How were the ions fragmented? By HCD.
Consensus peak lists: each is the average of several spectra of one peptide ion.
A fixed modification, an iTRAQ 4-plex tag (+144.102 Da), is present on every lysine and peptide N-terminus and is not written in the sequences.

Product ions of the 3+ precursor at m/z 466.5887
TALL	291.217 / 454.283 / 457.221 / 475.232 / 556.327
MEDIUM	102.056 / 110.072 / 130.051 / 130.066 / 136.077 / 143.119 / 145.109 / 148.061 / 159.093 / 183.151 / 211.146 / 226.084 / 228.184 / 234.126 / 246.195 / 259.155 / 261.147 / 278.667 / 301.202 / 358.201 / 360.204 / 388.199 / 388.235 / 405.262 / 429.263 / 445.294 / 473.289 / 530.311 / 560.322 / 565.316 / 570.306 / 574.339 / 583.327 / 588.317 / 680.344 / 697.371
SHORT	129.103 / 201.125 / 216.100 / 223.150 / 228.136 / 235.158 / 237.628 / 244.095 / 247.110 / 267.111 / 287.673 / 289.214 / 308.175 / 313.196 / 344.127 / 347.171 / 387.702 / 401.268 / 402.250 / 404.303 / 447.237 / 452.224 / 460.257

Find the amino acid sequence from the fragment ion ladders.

The precursor appears at m/z 466.5887 with charge 3+; its neutral mass is 1396.744 Da.

For the y series, read from the C-terminus and start from water plus a proton (19.018):
y1 291.217: +272.199 = K(+144.10)
y2 454.283: +163.066 = Y
y3 583.327: +129.044 = E
y4 697.371: +114.044 = N
Beyond the last y ion, up to the whole peptide (MH+): 700.38 = an unresolved gap

b series read N-terminus first; origin at a proton (1.007):
b1 259.155: +258.148 = N with the terminal +144.10
b2 388.199: +129.044 = E
b3 475.232: +87.033 = S
b4 588.317: +113.085 = L/I

b 588.317 plus y 697.371 differs from the neutral mass plus two protons by 113.07 = L/I

matched_peptide = NESILNEYK; calculated_mass = 1396.744 Da. Note that the steps do not separate L from I.

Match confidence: 0.99
Labelled peaks: 102.056 -> immonium E | 136.077 -> immonium Y | 145.109 -> whole tag | 201.125 -> internal SI | 216.100 -> internal NE-CO | 226.084 -> internal NE-H2O | 228.136 -> internal LN | 244.095 -> internal NE | 259.155 -> b1 | 291.217 -> y1 | 360.204 -> a2 | 388.199 -> b2 | 447.237 -> a3 | 454.283 -> y2 | 457.221 -> b3-H2O | 475.232 -> b3 | 560.322 -> a4 | 565.316 -> y3-H2O | 583.327 -> y3 | 588.317 -> b4 | 680.344 -> y4-NH3 | 697.371 -> y4